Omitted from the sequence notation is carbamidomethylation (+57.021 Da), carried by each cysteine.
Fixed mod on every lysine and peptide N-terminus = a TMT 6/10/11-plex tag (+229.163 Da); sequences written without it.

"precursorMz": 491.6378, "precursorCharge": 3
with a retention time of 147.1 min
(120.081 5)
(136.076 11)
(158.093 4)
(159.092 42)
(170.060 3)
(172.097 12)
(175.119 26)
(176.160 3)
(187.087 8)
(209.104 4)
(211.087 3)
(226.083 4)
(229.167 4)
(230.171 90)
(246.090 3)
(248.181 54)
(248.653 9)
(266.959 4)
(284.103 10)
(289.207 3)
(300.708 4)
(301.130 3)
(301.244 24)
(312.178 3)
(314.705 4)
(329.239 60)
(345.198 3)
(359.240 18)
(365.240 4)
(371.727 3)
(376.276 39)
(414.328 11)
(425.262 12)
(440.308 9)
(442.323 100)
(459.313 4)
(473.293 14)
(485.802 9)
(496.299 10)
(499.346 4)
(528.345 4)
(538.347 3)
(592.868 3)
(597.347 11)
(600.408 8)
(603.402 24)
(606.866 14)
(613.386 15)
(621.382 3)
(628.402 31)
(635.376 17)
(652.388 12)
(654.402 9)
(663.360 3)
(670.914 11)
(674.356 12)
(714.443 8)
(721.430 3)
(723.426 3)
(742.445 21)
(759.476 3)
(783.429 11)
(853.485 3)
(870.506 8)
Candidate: VLWNQLNK, probability 98%
Modified residues: only the fixed ones
Elemental formula: C63[13C]8H115N15[15N]2O16
Intensity explained: 54%
Bond coverage: 6 of 7
Protein: Protein DOP1B (DOP1B, Q9Y3R5)
Residues: 879-886
Measured neutral mass: 1471.892 Da
Stretches of unproven order: L6-N7
Peak annotations: 159.092 -> imm. W; 230.171 -> cleaved tag; 301.130 -> internal WN; 301.244 -> a1; 329.239 -> b1; 376.276 -> y1; 414.328 -> a2; 442.323 -> b2; 473.293 -> y2-NH3; 600.408 -> a3; 603.402 -> y3; 628.402 -> b3; 742.445 -> b4; 853.485 -> b5-NH3; 870.506 -> b5

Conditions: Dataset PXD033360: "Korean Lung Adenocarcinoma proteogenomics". In terms of species, the sample is from Homo sapiens. Sample conditions: material: lung tissue; clinical group: never-smoker lung adenocarcinoma without EGFR or ALK alteration; extract: tryptic peptides, high-pH reversed-phase fraction, global proteome; fraction: 5. For digestion, trypsin was used. Data were collected with HCD fragmentation on Q Exactive.